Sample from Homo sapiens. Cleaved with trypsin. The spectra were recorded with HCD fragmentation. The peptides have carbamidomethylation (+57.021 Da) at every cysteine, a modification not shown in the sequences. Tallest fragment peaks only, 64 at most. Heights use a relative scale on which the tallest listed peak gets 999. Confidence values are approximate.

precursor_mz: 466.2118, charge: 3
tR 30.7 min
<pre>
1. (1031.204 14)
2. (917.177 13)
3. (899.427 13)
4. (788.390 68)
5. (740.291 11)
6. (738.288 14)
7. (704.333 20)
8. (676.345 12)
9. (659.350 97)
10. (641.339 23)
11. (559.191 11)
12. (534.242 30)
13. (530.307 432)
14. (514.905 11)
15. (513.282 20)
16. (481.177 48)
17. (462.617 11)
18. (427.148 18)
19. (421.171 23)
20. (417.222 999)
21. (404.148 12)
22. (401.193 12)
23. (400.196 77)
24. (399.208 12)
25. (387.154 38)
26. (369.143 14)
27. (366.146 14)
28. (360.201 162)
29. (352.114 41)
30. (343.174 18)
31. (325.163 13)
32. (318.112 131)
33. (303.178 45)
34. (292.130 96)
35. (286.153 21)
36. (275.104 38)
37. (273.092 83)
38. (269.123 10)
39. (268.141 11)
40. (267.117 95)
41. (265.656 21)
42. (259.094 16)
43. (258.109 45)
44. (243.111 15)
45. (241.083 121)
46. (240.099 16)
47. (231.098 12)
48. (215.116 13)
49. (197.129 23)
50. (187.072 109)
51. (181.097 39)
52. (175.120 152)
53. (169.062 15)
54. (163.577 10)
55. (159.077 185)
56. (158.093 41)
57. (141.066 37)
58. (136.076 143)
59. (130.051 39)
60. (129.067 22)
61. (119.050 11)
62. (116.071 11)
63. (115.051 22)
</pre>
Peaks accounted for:
- y1 +R, 175.120
- y2 +Q, 303.178
- y3 +G, 360.201
- y4 +G, 417.222
- y5 +L, 530.307
- y5++, 265.656
- y6 +E, 659.350
- y7 +E, 788.390
- b2 +DA, 187.072
- b3 +M, 318.112
- b4 +Y, 481.177
- y1-NH3, 158.093
- y2-NH3, 286.153
- y3-NH3, 343.174
- y4-NH3, 400.196
- y5-NH3, 513.282
- y6-H2O, 641.339
- y8-NH3, 899.427
- b2-H2O, 169.062
- a2, 159.077
- internal-GG, 115.051
- internal-EE-CO, 231.098
- internal-QE-H2O, 240.099
- internal-EE-H2O, 241.083
- internal-GGQ, 243.111
- internal-QE, 258.109
- internal-EE, 259.094
- internal-YQ, 292.130
- internal-QEE-H2O, 369.143
- internal-QEE, 387.154
- internal-YQE, 421.171
- imm. Y, 136.076
Candidate: DAMYQEELGGQR [99%]
Monoisotopic mass: 1395.6089 Da
Precursor error: +3.4 ppm
Matched intensity: 82%
Species: Homo sapiens